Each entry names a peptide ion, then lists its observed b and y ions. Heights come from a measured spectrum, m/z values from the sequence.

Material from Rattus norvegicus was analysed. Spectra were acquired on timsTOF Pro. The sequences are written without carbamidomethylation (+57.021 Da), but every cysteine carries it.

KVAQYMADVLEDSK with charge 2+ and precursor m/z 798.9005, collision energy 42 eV
* 228.171 100.00 "b2"
* 427.266 84.77 "b4"
* 478.214 34.28 "y4"
* 590.330 35.23 "b5"
* 591.298 20.95 "y5"
* 690.367 45.70 "y6"
* 721.370 60.94 "b6"
* 792.407 85.69 "b7"
* 805.394 55.22 "y7"
* 876.431 10.47 "y8"
* 907.434 37.13 "b8"
* 1007.471 45.70 "y9"
* 1119.587 8.57 "b10"
* 1170.535 38.09 "y10"
* 1248.629 38.09 "b11"
* 1369.630 27.61 "y12"

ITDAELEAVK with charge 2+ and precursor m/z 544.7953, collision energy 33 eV
* 317.218 72.36 "y3"
* 401.203 32.89 "b4"
* 446.261 24.34 "y4"
* 530.246 55.91 "b5"
* 559.345 73.05 "y5"
* 688.388 51.95 "y6"
* 759.425 65.14 "y7"
* 772.372 34.20 "b7"
* 874.452 100.00 "y8"
* 975.499 75.63 "y9"

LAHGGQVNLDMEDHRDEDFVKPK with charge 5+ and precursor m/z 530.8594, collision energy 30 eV
* 147.113 5.39 "y1"
* 332.182 25.76 "b7^2"
* 372.261 36.52 "y3"
* 471.329 32.32 "y4"
* 564.289 86.23 "b6"
* 635.831 100.00 "y10^2"
* 663.357 35.94 "b7"
* 693.344 58.69 "y11^2"
* 757.865 44.92 "y12^2"
* 937.441 60.50 "y15^2"

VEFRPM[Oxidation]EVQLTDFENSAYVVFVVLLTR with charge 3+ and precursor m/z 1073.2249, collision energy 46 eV
* 502.335 33.33 "y4"
* 673.842 51.71 "b11^2"
* 700.472 31.03 "y6"
* 731.356 100.00 "b12^2"
* 776.376 64.36 "b6"
* 847.540 64.36 "y7"
* 926.433 79.30 "b15^2"
* 946.608 94.24 "y8"
* 1045.677 10.35 "y9"
* 1186.067 66.65 "b20^2"
* 1208.740 32.18 "y10"
* 1279.777 11.49 "y11"

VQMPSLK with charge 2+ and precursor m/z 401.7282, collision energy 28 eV
* 228.134 86.08 "b2"
* 260.197 36.52 "y2"
* 347.229 31.30 "y3"
* 359.175 46.09 "b3"
* 444.282 56.54 "y4"
* 575.322 100.00 "y5"
* 703.381 51.32 "y6"

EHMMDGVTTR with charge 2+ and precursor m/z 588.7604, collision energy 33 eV
* 267.109 100.00 "b2"
* 377.214 53.47 "y3"
* 398.149 40.23 "b3"
* 529.190 43.68 "b4"
* 533.304 48.85 "y5"
* 644.217 25.29 "b5"
* 648.331 83.35 "y6"
* 779.372 77.59 "y7"
* 901.354 5.75 "b8"
* 910.412 100.00 "y8"

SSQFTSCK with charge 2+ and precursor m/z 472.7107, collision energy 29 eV
* 394.175 30.35 "y3"
* 450.198 23.88 "b4"
* 495.223 87.55 "y4"
* 638.278 39.79 "b6"
* 642.292 100.00 "y5"
* 770.350 78.61 "y6"
* 857.382 23.88 "y7"

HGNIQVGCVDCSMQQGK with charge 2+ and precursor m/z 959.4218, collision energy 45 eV
* 309.131 94.38 "b3"
* 332.193 100.00 "y3"
* 460.251 91.02 "y4"
* 591.292 69.68 "y5"
* 649.342 87.65 "b6"
* 838.355 49.44 "y7"
* 866.394 100.00 "b8"
* 1080.489 37.08 "b10"

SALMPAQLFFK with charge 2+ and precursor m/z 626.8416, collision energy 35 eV
* 272.160 50.93 "b3"
* 294.181 38.57 "y2"
* 403.201 10.05 "b4"
* 441.250 10.05 "y3"
* 554.334 9.13 "y4"
* 682.392 18.49 "y5"
* 753.429 4.11 "y6"
* 850.482 100.00 "y7"
* 981.523 8.67 "y8"
* 1094.607 10.73 "y9"

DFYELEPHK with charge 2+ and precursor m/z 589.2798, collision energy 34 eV
* 263.103 100.00 "b2"
* 381.224 44.63 "y3"
* 510.267 8.26 "y4"
* 555.209 39.67 "b4"
* 623.351 66.11 "y5"
* 752.394 49.58 "y6"
* 915.457 57.86 "y7"

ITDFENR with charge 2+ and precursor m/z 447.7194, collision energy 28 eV
* 289.162 30.93 "y2"
* 330.166 16.58 "b3"
* 418.204 48.61 "y3"
* 565.273 88.38 "y4"
* 680.300 85.64 "y5"
* 781.348 100.00 "y6"

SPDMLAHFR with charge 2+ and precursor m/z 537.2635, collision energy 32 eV
* 300.119 41.38 "b3"
* 322.187 51.03 "y2"
* 431.159 41.38 "b4"
* 459.246 44.82 "y3"
* 530.283 55.86 "y4"
* 643.367 100.00 "y5"
* 752.340 41.38 "b7"
* 774.408 16.55 "y6"
* 889.435 61.38 "y7"
* 899.408 38.62 "b8"
* 986.488 18.62 "y8"